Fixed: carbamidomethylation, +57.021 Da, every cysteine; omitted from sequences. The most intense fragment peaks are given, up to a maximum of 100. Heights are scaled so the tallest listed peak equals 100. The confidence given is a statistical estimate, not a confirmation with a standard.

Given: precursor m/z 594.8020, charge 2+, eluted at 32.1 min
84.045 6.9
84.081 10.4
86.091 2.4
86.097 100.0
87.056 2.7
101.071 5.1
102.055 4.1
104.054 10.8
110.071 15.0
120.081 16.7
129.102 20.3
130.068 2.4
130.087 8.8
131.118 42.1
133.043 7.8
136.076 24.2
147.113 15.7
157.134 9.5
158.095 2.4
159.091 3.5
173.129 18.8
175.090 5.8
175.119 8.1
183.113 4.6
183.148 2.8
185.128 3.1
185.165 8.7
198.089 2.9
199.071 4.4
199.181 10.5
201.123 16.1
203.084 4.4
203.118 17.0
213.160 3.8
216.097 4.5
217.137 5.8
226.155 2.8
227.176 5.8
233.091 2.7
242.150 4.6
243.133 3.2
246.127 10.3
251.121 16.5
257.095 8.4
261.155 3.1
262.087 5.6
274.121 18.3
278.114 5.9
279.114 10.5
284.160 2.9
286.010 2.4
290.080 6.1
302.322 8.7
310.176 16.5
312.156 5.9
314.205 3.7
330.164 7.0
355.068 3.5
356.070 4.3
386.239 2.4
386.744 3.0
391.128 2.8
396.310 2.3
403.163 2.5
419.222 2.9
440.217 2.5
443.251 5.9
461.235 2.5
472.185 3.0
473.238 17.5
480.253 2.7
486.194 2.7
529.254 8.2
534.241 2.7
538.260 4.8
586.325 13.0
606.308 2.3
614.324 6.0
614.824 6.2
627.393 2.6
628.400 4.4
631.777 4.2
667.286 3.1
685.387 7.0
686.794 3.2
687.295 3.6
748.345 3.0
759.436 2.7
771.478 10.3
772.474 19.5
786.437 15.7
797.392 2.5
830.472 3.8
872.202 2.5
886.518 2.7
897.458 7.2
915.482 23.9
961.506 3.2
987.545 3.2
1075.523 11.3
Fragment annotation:
86.097 → L/I immonium
136.076 → Y immonium
915.482 → y7+
129.102 → y1-H2O+
274.121 → b2+
473.238 → y3+
310.176 → y2+
147.113 → y1+
786.437 → y6+
586.325 → y4+
84.081 → K-NH3 immonium
246.127 → a2+
130.087 → y1-NH3+
529.254 → y8-H2O++
133.043 → C(cam) immonium
685.387 → y5+
330.164 → internal ETV
84.045 → E-H2O immonium
443.251 → internal ETVL
312.156 → internal ETV-H2O
538.260 → y8++
102.055 → E immonium
314.205 → internal TVL
391.128 → internal CET
403.163 → b3+
440.217 → internal LYY
Possible peptides:
1) LCETVLYYK (0.99)
Precursor mass error: -0.2 ppm
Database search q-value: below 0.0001
Neutral mass: 1187.589 Da
Order not shown by the fragments: none

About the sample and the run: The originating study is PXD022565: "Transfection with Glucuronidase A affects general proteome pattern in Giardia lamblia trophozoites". Source organism: Giardia duodenalis assemblage B. Experimental condition: strain: WBC6; material: trophozoites; genotype: wild type (untransfected); medium: modified TYI-S-33. Digestion was done with trypsin. The peptide ions were fragmented by HCD; the mass spectrometer was Q Exactive HF.